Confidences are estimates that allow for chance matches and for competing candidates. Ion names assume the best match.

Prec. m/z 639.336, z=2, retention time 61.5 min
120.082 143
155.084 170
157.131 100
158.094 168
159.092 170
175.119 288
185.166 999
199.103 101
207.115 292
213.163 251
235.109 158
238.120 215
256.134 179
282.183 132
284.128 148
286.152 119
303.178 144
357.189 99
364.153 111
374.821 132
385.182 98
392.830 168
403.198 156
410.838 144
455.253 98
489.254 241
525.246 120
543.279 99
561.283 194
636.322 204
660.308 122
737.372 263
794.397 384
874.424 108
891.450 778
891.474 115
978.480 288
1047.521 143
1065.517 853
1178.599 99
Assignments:
mz,ion
175.119,y(1)
303.178,y(3)
489.254,y(4)
636.322,y(5)
737.372,y(6)
794.397,y(7)
891.450,y(8)
978.480,y(9)
1065.517,y(10)
1178.599,y(11)
213.163,b(2)
158.094,y(1)-NH3
286.152,y(3)-NH3
874.424,y(8)-NH3
282.183,b(3)-H2O
185.166,a(2)
403.198,internal PGTF
120.082,immonium F
159.092,immonium W
Best hit: VLSSPGTFWAGR
Confidence: near certain
Mods: none | Calculated monoisotopic mass: 1276.6564 Da | Share of listed intensity explained: 66% | Cleavages seen: 10 of 11 | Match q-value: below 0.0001 | Protein match: 3-oxoacyl-(Acyl-carrier-protein) synthase (Cgl2495, Q8NMS0) | Organism: Corynebacterium glutamicum | Measured neutral mass: 1276.657 Da

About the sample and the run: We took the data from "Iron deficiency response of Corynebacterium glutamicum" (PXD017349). This sample is of Corynebacterium glutamicum ATCC 13032 origin. The study examines how the soil bacterium Corynebacterium glutamicum adjusts its proteome to iron limitation during growth in glucose minimal medium. Wild-type cells were grown with regular (36 µM) or low (1 µM) iron in biological triplicates, with technical replicates, and harvested in late exponential phase. They were analysed by shotgun nanoLC-MS/MS and SWATH-MS quantification. Cells disrupted by bead beating; soluble proteins digested in solution with trypsin; ultrafiltered through a 10 kDa filter; nanoLC-MS/MS shotgun (DDA) and SWATH-MS on a TripleTOF 6600. Conditions of this sample: strain: ATCC 13032; genotype: wild type; material: cells; medium: glucose minimal medium; time: late exponential phase; treatment: regular iron; dose: 36 µM iron. Digested with trypsin. Acquisition instrument: TripleTOF 6600.